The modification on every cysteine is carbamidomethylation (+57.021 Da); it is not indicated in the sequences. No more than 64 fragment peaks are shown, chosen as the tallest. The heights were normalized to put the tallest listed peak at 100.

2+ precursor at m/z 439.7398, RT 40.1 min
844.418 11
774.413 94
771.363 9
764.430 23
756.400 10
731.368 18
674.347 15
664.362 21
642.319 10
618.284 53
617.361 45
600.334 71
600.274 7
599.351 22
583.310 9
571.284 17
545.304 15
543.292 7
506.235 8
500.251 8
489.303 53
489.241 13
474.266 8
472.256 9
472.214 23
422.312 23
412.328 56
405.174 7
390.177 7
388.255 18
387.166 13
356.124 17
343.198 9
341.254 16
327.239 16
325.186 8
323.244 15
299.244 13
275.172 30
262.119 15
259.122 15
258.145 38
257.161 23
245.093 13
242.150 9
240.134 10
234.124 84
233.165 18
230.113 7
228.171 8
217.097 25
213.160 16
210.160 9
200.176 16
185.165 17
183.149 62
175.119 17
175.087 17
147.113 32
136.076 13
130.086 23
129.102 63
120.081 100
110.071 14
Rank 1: NFQTIQK (prob. 0.99)
Mods: none
Formula: C39H63N11O12
Calculated monoisotopic mass: 877.4658 Da
Explained intensity: 45%
Cleavages seen: 6 of 6
Peptide ends: one end was not made by the enzyme
Order not fixed by the main ion series: none
Labelled peaks:
* 120.08 = immonium F
* 129.10 = y1-18
* 130.09 = y1-17
* 147.11 = y1
* 234.12 = a2
* 245.09 = b2-17
* 257.16 = y2-18
* 258.15 = y2-17
* 262.12 = b2
* 275.17 = y2
* 325.19 = QTI-18 internal
* 343.20 = QTI internal
* 388.26 = y3
* 390.18 = b3
* 489.30 = y4
* 599.35 = y5-18
* 600.33 = y5-17
* 617.36 = y5
* 764.43 = y6

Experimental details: The digestion used trypsin. The instrument in this experiment was Orbitrap Exploris 480.